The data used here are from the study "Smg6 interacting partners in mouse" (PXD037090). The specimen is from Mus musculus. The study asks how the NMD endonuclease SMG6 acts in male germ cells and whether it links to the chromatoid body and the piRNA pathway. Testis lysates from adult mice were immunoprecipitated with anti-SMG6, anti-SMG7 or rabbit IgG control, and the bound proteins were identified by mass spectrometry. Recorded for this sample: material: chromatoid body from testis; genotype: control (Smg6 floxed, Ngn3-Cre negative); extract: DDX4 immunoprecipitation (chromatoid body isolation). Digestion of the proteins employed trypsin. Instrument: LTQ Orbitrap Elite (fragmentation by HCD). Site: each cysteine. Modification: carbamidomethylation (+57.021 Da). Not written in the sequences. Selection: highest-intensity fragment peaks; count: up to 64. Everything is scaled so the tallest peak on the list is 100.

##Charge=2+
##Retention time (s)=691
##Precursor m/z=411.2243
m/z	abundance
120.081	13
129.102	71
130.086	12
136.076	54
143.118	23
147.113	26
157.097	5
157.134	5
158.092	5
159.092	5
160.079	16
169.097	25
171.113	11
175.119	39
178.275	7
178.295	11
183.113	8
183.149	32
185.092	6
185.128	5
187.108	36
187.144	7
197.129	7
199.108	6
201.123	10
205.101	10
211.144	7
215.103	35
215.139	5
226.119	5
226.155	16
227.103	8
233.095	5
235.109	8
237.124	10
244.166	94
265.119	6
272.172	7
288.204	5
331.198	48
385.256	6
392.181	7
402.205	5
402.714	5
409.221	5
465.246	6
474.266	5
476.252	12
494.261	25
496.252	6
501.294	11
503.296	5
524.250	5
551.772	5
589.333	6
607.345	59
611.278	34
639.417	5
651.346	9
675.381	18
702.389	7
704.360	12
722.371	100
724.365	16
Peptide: VDLYSPK (prob. 99%)
Modified residues: none | Formula: C38H60N8O12 | Monoisotopic mass: 820.4331 Da | Precursor error: +1.2 ppm | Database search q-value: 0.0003 | Measured neutral mass: 820.434 Da
Fragment assignments: y1 147.113, y2 244.166, y3 331.198, y4 494.261, y5 607.345, y6 722.371, b2 215.103, y1-H2O 129.102, y1-NH3 130.086, y2-H2O 226.155, y4-H2O 476.252, y5-H2O 589.333, y6-H2O 704.360, a2 187.108, precursor-NH3++ 402.714, int. SP-CO 157.097, int. SP 185.092, int. DLY 392.181, Y immonium 136.076